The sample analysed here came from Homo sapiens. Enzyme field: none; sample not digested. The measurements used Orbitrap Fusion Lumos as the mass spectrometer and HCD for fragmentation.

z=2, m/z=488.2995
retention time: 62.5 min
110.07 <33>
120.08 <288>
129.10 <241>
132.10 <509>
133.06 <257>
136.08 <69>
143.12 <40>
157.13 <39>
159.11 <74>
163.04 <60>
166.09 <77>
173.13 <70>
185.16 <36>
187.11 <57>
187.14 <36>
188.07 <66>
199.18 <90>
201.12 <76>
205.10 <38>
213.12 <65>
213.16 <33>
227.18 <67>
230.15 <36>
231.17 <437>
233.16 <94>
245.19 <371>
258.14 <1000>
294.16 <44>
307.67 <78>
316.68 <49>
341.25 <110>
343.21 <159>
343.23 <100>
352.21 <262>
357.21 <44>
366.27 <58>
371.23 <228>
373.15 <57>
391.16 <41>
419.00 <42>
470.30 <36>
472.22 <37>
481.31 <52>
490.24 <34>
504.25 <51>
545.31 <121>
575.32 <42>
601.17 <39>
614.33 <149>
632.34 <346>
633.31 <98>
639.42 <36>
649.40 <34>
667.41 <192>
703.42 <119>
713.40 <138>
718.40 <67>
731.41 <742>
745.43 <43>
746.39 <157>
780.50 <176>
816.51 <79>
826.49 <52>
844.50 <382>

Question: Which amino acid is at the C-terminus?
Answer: Leucine or isoleucine (L/I)

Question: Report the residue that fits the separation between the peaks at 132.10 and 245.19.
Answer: Taking the difference yields 113.09, in agreement with leucine or isoleucine (L/I), residue mass 113.08.

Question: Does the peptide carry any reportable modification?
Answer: Yes, as follows: oxidation on M5.

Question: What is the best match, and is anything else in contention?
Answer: KLVGM[Oxidation]SVLL - very strong

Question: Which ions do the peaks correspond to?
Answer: 731.41 -> b7 | 132.10 -> y1 | 844.50 -> b8 | 245.19 -> y2 | 632.34 -> b6 | 667.41 -> b7-CH4SO | 780.50 -> b8-CH4SO | 614.33 -> b6-H2O | 713.40 -> b7-H2O | 545.31 -> b5 | 703.42 -> a7 | 341.25 -> b3 | 816.51 -> a8 | 307.67 -> b6-H2O²⁺ | 227.18 -> y2-H2O | 826.49 -> b8-H2O | 481.31 -> b5-CH4SO | 316.68 -> b6²⁺ | 357.21 -> b7-H2O²⁺ | 391.16 -> int VGM[Oxidation]S

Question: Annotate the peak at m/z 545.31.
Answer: At m/z 545.31: b5, corresponding to the first 5 residues (KLVGM), charge 1+.

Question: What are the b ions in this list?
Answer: b3, b5, b6, b7 and b8.